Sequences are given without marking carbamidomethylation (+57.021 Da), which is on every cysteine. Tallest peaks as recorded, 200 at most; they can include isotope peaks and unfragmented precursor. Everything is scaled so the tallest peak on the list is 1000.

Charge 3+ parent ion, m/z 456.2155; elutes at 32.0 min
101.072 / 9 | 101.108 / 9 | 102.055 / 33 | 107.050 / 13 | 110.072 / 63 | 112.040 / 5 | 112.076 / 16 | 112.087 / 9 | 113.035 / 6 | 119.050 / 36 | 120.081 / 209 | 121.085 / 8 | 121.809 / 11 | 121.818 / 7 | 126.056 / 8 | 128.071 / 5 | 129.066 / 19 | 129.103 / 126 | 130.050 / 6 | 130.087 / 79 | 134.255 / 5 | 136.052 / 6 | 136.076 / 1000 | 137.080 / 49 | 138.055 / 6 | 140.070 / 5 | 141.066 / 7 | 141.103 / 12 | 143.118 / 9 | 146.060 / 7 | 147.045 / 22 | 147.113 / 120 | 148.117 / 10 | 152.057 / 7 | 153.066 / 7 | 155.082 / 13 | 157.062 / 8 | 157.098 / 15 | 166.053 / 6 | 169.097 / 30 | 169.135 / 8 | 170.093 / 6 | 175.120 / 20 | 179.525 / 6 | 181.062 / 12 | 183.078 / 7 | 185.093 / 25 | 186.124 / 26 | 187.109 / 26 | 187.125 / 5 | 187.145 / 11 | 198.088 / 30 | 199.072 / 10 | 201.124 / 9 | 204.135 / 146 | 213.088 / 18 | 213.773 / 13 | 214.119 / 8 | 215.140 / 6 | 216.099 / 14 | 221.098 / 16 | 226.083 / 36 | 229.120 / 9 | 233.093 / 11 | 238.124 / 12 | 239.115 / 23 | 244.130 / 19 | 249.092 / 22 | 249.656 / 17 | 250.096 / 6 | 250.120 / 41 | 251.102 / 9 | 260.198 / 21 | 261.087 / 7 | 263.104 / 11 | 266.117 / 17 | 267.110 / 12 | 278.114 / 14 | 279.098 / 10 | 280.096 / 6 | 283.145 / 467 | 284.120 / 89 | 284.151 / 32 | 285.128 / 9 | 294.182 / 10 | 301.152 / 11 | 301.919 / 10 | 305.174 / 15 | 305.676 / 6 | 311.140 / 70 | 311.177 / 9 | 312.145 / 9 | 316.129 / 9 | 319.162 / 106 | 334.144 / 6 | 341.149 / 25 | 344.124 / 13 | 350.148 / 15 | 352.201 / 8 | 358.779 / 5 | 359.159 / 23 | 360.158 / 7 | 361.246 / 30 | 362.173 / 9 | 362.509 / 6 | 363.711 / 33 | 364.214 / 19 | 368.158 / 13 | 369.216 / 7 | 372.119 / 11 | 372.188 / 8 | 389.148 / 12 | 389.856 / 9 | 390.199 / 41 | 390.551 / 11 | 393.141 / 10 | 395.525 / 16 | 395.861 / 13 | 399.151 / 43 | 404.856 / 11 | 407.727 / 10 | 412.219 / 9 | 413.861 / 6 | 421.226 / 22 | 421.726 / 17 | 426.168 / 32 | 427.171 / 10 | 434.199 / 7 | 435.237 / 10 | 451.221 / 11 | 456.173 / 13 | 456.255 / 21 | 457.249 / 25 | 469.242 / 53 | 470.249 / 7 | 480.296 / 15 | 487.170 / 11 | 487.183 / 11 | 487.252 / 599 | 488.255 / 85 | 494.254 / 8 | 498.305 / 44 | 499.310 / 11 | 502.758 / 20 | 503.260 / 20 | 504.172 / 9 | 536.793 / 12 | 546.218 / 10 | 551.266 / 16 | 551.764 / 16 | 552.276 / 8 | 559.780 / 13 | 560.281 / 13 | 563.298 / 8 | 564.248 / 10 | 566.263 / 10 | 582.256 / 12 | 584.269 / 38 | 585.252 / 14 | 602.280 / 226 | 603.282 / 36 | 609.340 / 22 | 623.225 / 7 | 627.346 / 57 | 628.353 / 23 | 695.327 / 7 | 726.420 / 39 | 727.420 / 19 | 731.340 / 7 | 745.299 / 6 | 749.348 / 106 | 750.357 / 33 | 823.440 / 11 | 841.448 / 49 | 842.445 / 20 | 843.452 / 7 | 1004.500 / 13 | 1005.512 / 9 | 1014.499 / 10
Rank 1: M(ox)TNYDVEHTIK
Reliability: very high
Modifications: oxidation on M1; Formula: C58H91N15O21S; Theoretical neutral mass: 1365.6235 Da; Error: +0.9 ppm; Matched intensity: 37%; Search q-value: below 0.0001; Species: Homo sapiens; Measured neutral mass: 1365.625 Da
Annotation: 147.113 is y1 | 260.198 is y2 | 361.246 is y3 | 498.305 is y4 | 249.656 is y4^2+ | 627.346 is y5 | 726.420 is y6 | 363.711 is y6^2+ | 841.448 is y7 | 421.226 is y7^2+ | 1004.500 is y8 | 502.758 is y8^2+ | 559.780 is y9^2+ | 249.092 is b2 | 129.103 is y1-H2O | 130.087 is y1-NH3 | 480.296 is y4-H2O | 609.340 is y5-H2O | 305.174 is y5-H2O^2+ | 823.440 is y7-H2O | 412.219 is y7-H2O^2+ | 551.266 is y9-NH3^2+ | 185.093 is b2-CH4SO | 221.098 is a2 | 350.148 is internal EHT-H2O | 352.201 is internal HTI | 368.158 is internal EHT | 393.141 is internal NYD | 101.108 is Imm-K | 102.055 is Imm-E | 110.072 is Imm-H | 136.076 is Imm-Y | 137.080 is Imm-Y iso1 | 148.117 is y1 iso1 | 250.096 is b2 iso1 | 305.676 is y5-H2O^2+ iso1 | 364.214 is y6^2+ iso1 | 421.726 is y7^2+ iso1 | 499.310 is y4 iso1 | 503.260 is y8^2+ iso1 | 551.764 is y9-NH3^2+ iso1 | 560.281 is y9^2+ iso1 | 628.353 is y5 iso1 | 727.420 is y6 iso1 | 842.445 is y7 iso1 | 843.452 is y7 iso2 | 1005.512 is y8 iso1

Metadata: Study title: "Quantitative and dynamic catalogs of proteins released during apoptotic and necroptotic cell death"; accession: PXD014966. organism=Homo sapiens. Experimental condition: time: 3 h; method: label-free. Digestion of the proteins employed trypsin. Fragmentation mode: HCD.